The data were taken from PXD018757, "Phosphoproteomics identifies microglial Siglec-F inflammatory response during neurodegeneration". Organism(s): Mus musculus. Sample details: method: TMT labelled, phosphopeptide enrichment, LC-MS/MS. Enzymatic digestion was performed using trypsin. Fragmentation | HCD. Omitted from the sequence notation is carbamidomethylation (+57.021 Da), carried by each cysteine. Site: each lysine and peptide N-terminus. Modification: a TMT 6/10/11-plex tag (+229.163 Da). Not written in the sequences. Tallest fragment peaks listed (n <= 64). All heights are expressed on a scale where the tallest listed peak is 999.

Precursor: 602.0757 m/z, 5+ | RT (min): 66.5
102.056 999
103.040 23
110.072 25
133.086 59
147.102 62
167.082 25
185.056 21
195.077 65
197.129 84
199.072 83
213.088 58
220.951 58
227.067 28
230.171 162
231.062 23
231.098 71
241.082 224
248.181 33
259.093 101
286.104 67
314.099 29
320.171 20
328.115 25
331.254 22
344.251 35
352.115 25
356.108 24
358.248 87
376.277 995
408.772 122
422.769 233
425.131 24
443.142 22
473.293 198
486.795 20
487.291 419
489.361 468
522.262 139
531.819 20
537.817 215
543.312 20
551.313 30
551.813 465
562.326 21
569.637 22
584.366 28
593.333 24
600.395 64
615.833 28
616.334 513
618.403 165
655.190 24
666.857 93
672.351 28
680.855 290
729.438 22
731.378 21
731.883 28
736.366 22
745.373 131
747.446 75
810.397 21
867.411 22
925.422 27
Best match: KGAEEEEEEEDDDS[Phospho]EEEIK [0.99]
PTMs: phosphorylation on S14
Elemental formula: C112[13C]12H196N24[15N]3O56P
Error: +1.7 ppm
From protein: Dematin (Dmtn, Q9WV69)
Residues: 213-231
Species: Mus musculus
Precursor neutral mass: 3005.342 Da
Marked peaks:
102.056	imm E
230.171	whole tag
231.062	int(DD)
231.098	int(EE-CO)
241.082	int(EE-H2O)
259.093	int(EE)
358.248	b3²⁺
376.277	y1
422.769	b4²⁺
487.291	b5²⁺
489.361	y2
551.813	b6²⁺
600.395	y3-H2O
616.334	b7²⁺
618.403	y3
680.855	b8²⁺
729.438	y4-H2O
736.366	b9-H2O²⁺
745.373	b9²⁺
747.446	y4
867.411	b11²⁺